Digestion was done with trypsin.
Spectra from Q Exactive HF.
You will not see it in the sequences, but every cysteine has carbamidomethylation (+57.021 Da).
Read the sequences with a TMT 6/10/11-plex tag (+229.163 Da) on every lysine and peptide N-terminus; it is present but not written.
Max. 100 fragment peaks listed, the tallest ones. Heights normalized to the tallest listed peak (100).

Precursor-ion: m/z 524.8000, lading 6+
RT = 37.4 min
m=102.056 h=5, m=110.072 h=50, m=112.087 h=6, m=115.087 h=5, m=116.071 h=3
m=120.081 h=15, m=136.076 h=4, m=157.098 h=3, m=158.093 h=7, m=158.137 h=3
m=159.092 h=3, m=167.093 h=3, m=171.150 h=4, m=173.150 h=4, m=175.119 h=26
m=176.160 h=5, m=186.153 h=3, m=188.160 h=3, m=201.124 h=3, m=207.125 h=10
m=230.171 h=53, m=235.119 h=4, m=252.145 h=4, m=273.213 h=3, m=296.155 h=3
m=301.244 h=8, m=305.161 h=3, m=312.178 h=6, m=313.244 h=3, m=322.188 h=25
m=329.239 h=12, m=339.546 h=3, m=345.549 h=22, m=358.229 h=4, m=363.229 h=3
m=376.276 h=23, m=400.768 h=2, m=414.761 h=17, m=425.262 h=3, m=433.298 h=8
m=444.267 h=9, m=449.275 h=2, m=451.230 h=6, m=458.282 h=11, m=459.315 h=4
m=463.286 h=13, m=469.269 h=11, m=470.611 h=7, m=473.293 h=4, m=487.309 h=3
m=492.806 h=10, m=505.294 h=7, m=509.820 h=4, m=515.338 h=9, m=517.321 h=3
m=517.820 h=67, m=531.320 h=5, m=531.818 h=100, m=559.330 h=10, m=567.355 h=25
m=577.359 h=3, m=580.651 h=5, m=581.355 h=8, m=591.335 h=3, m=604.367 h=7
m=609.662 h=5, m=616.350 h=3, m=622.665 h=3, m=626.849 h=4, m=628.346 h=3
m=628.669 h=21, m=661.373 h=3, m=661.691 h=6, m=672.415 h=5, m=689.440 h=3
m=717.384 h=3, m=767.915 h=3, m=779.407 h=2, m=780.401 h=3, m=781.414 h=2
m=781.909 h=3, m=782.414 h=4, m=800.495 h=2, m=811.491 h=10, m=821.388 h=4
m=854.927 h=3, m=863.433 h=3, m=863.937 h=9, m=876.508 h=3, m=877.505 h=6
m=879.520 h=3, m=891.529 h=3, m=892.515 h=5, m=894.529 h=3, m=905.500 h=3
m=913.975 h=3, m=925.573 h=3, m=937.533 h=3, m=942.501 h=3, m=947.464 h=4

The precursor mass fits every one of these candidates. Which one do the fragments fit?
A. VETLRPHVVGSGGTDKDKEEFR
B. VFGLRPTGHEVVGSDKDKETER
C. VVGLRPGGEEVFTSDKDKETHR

Which one? A, VETLRPHVVGSGGTDKDKEEFR. For the b and y ions, the match counts are 20 for A, 3 for B and 3 for C.

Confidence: 99%
Interpreted peaks: imm E (102.056), imm H (110.072), imm R-NH3 (112.087), imm F (120.081), internal VG (157.098), y1-NH3 (158.093), y1 (175.119), internal PH-CO (207.125), intact tag (230.171), internal PH (235.119), a1 (301.244), y2-NH3 (305.161), y2 (322.188), b1 (329.239), b5^2 (414.761), y3 (451.230), b2 (458.282), internal KE-CO (459.315), b6^2 (463.286), y5^2 (469.269), y7^3 (470.611), internal DK (473.293), internal KE (487.309), b7^2 (531.818), b3 (559.330), y11^3 (580.651), b8^2 (581.355), y12^3 (609.662), internal KEE (616.350), y13^3 (628.669), y14^3 (661.691), b4 (672.415), b5-NH3 (811.491), b6 (925.573), y5 (937.533), y13^2 (942.501)